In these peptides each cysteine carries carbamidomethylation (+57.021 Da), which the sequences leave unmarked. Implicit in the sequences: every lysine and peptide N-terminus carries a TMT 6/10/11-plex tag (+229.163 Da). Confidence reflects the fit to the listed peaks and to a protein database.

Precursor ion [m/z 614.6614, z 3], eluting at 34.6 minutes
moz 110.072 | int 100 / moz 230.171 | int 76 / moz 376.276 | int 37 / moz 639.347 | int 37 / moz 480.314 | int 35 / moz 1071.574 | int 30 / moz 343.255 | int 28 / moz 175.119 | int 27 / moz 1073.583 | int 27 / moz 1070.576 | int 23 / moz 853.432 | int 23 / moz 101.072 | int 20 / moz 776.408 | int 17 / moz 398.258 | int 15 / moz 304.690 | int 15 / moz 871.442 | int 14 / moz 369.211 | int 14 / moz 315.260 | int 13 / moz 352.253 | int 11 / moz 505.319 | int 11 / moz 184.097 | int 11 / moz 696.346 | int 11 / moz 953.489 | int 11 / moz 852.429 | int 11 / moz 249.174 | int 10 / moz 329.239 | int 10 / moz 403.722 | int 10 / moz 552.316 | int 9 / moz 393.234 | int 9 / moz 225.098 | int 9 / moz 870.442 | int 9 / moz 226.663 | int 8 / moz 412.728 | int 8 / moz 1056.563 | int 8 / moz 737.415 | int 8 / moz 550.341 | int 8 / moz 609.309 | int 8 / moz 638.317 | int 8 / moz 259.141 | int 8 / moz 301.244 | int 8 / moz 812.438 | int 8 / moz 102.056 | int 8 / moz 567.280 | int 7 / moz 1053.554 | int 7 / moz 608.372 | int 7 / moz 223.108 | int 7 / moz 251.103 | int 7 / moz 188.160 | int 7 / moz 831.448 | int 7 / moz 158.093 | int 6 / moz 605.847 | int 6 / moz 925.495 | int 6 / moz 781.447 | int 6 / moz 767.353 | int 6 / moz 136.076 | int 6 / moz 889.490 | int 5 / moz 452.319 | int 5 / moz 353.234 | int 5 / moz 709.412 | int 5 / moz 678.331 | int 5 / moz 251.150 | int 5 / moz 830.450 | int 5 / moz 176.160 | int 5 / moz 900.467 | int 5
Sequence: IHQESELHSYLTR
Match probability: 99%
Chemical formula: C78[13C]4H129N22[15N]O25 | Monoisotopic mass: 1840.9635 Da | Intensity explained: 56% | Bonds covered: 10 of 12 | Source protein: E3 ubiquitin-protein ligase CHIP (Stub1, Q9WUD1) | Location: 156-168 | Taxon: Mus musculus | Precursor neutral mass: 1840.962 Da | Order not fixed by the main ion series: Y10-T12
Explained peaks:
moz 110.072 | int 100 | id imm H / moz 230.171 | int 76 | id whole tag / moz 376.276 | int 37 | id n/a / moz 639.347 | int 37 | id y5 / moz 480.314 | int 35 | id b2 / moz 1071.574 | int 30 | id n/a / moz 343.255 | int 28 | id b1 / moz 175.119 | int 27 | id y1 / moz 1073.583 | int 27 | id n/a / moz 1070.576 | int 23 | id n/a / moz 853.432 | int 23 | id n/a / moz 101.072 | int 20 | id imm Q / moz 776.408 | int 17 | id y6 / moz 398.258 | int 15 | id n/a / moz 304.690 | int 15 | id b3++ / moz 871.442 | int 14 | id n/a / moz 369.211 | int 14 | id b4++ / moz 315.260 | int 13 | id a1 / moz 352.253 | int 11 | id n/a / moz 505.319 | int 11 | id n/a / moz 184.097 | int 11 | id n/a / moz 696.346 | int 11 | id n/a / moz 953.489 | int 11 | id b6 / moz 852.429 | int 11 | id n/a / moz 249.174 | int 10 | id n/a / moz 329.239 | int 10 | id n/a / moz 403.722 | int 10 | id b5-H2O++ / moz 552.316 | int 9 | id y4 / moz 393.234 | int 9 | id n/a / moz 225.098 | int 9 | id int. HS / moz 870.442 | int 9 | id n/a / moz 226.663 | int 8 | id n/a / moz 412.728 | int 8 | id b5++ / moz 1056.563 | int 8 | id n/a / moz 737.415 | int 8 | id b4 / moz 550.341 | int 8 | id n/a / moz 609.309 | int 8 | id n/a / moz 638.317 | int 8 | id n/a / moz 259.141 | int 8 | id y2-NH3 / moz 301.244 | int 8 | id n/a / moz 812.438 | int 8 | id n/a / moz 102.056 | int 8 | id imm E / moz 567.280 | int 7 | id n/a / moz 1053.554 | int 7 | id n/a / moz 608.372 | int 7 | id b3 / moz 223.108 | int 7 | id int. SY-CO / moz 251.103 | int 7 | id int. SY / moz 188.160 | int 7 | id n/a / moz 831.448 | int 7 | id n/a / moz 158.093 | int 6 | id y1-NH3 / moz 605.847 | int 6 | id n/a / moz 925.495 | int 6 | id a6 / moz 781.447 | int 6 | id n/a / moz 767.353 | int 6 | id n/a / moz 136.076 | int 6 | id imm Y / moz 889.490 | int 5 | id y7 / moz 452.319 | int 5 | id a2 / moz 353.234 | int 5 | id n/a / moz 709.412 | int 5 | id n/a / moz 678.331 | int 5 | id n/a / moz 251.150 | int 5 | id int. LH / moz 830.450 | int 5 | id n/a / moz 176.160 | int 5 | id n/a / moz 900.467 | int 5 | id n/a

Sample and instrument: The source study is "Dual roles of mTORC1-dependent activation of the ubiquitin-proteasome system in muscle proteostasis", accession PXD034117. This sample is of Mus musculus origin. Conditions of this sample: material: skeletal muscle. The digestion used trypsin. Analysis was carried out on Q Exactive HF.